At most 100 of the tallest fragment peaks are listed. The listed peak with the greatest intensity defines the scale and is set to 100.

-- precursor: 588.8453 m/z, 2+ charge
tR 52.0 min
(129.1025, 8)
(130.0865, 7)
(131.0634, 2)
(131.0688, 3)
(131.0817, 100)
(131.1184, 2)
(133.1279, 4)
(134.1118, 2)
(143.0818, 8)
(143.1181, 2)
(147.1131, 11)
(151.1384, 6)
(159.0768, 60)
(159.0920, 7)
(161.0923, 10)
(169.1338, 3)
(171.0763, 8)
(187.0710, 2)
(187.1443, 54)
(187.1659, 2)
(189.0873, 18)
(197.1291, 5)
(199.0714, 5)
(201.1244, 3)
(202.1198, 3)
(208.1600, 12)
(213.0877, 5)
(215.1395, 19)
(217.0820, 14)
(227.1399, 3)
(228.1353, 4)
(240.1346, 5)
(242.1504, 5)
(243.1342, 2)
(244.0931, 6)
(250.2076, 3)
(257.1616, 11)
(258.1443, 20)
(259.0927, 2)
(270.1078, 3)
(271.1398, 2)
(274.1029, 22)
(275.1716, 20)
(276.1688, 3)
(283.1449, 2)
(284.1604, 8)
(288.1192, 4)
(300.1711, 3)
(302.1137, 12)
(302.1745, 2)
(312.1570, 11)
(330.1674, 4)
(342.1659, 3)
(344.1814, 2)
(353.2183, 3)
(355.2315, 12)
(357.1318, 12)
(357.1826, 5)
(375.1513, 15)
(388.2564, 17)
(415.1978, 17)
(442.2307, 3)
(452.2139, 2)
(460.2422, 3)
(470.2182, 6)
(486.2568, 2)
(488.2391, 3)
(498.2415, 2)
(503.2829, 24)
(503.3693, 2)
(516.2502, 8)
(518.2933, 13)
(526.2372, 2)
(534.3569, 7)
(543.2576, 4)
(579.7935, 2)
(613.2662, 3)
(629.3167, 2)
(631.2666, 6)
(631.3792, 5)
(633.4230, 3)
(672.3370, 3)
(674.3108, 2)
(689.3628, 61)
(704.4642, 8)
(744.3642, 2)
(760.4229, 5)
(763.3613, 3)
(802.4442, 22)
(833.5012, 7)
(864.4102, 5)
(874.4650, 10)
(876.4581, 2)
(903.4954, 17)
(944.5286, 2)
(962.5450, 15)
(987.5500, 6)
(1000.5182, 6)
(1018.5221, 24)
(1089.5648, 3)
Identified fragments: 151.1384 (y1+ +K(+4)) | 250.2076 (y2+ +V) | 534.3569 (y5+ +GNI) | 633.4230 (y6+ +V) | 704.4642 (y7+ +A) | 833.5012 (y8+ +E) | 962.5450 (y9+ +E) | 215.1395 (b2+ +TL) | 344.1814 (b3+ +E) | 133.1279 (y1-H2O+) | 134.1118 (y1-NH3+) | 944.5286 (y9-H2O+) | 197.1291 (b2-H2O+) | 187.1443 (a2+)
Suggested sequence: TLEEAVGNIVK(+4)
Match confidence: 90%
Chemical formula: C51H85[2H]4N13O18 | Calculated mass: 1175.6700 Da | Error: +5.2 ppm | Matched intensity: 15% | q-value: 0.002 | Protein match: Coatomer subunit gamma-1 (COPG1, Q9Y678) | Protein positions: 796-806 | Measured neutral mass: 1175.676 Da | Order not fixed by the main ion series: T1-L2, G7-I9

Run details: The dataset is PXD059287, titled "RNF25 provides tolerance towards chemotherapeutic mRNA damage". Sample species: Homo sapiens. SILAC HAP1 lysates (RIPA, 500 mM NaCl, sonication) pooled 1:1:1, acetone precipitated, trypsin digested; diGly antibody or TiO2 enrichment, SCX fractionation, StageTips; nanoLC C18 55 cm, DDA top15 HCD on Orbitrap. Sample conditions: strain: HAP1; material: cells; dose: 5 µM; time: 4 hours; extract: diGly (ubiquitin remnant) peptide enrichment. Peptides were produced with trypsin as the protease. Fragmentation was carried out by HCD, with Q Exactive Plus as the instrument.